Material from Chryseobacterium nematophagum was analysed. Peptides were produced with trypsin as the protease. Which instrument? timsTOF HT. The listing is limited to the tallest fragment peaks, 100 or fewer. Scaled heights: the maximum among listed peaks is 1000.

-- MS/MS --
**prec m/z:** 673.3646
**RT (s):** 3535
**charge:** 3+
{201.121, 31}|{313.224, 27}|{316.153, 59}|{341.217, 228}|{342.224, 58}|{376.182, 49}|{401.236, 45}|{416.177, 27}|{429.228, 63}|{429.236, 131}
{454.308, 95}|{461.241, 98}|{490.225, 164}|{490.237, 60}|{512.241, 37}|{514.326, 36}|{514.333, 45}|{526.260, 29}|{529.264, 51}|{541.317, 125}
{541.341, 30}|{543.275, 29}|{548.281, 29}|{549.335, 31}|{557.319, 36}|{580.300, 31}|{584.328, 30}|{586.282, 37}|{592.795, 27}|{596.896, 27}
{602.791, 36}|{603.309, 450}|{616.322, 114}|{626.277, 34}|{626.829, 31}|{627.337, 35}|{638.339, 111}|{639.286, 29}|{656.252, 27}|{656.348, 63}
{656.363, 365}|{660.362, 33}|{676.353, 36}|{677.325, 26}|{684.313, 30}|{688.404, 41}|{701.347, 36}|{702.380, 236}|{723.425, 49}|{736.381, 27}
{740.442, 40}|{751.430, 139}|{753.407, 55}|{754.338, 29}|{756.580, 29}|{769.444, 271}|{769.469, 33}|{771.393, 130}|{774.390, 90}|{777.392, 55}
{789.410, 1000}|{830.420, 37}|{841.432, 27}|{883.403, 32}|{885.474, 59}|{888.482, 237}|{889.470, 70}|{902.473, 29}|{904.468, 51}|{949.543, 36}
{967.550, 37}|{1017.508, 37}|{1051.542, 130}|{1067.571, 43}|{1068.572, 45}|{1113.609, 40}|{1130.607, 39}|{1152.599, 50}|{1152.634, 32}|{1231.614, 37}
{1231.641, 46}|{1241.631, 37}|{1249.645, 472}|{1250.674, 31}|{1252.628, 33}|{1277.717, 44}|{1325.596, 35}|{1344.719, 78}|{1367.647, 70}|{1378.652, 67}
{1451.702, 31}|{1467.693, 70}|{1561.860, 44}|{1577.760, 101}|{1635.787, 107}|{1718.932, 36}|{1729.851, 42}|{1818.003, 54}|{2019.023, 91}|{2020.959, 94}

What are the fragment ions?
* 376.18 = y4
* 490.23 = y5
* 603.31 = y6
* 702.38 = y7
* 789.41 = y8
* 888.48 = y9
* 1051.54 = y10
* 1152.60 = y11
* 1249.65 = y12
* 341.22 = b3
* 454.31 = b4
* 541.34 = b5
* 656.36 = b6
* 769.44 = b7
* 967.55 = b9
* 1130.61 = b10
* 586.28 = y6-NH3
* 771.39 = y8-H2O
* 1231.64 = y12-H2O
* 616.32 = y12-H2O 2+
* 1344.72 = y13-H2O
* 774.39 = y15-NH3 2+
* 830.42 = y16-H2O 2+
* 751.43 = b7-H2O
* 949.54 = b9-H2O
* 313.22 = a3
* 316.15 = ISD internal
* 429.24 = LISD internal
* 461.24 = PTYV internal

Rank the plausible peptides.
NILISDIPTYVSVLNDGGK
Confidence: confident, 99%

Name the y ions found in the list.
y4, y5, y6, y7, y8, y9, y10, y11 and y12.

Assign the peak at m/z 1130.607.
At m/z 1130.607: b10, corresponding to the first 10 residues (NILISDIPTY), charge 1+.

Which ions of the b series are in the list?
b3, b4, b5, b6, b7, b9 and b10.

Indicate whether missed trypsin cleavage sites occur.
No missed sites.